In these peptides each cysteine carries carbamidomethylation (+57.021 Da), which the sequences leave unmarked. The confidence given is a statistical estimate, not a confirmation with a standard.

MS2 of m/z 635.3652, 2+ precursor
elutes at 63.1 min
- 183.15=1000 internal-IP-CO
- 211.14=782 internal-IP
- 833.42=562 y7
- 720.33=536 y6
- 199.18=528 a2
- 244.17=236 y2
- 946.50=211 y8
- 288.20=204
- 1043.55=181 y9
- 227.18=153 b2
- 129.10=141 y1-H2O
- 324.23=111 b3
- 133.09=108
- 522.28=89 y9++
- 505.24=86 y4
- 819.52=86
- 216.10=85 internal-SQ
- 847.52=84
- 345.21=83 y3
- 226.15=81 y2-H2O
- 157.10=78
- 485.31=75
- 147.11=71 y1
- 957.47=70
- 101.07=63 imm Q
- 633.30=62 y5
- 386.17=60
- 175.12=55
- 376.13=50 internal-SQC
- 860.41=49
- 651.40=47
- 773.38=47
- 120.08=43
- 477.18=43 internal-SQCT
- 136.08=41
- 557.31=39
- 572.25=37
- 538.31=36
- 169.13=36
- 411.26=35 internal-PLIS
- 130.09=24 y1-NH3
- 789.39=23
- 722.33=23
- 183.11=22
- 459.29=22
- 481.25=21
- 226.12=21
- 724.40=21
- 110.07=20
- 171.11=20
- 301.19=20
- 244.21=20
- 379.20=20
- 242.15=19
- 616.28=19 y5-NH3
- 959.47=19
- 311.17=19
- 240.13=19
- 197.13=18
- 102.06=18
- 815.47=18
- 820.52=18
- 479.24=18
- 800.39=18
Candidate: IIPLISQCTPK, probability 99%
PTMs: only the fixed ones
Molecular formula: C57H100N14O16S
Monoisotopic mass: 1268.7162 Da
Precursor mass error: -0.3 ppm
Explained intensity: 76%
Backbone bonds with an ion: 9 of 10
Protein match: Malate dehydrogenase, mitochondrial (MDH2, P40926)
Position in protein: 205-215
Protein's organism: Homo sapiens
Residues whose order the peaks leave open: none

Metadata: Sample from Homo sapiens. Precursor fragmentation: HCD.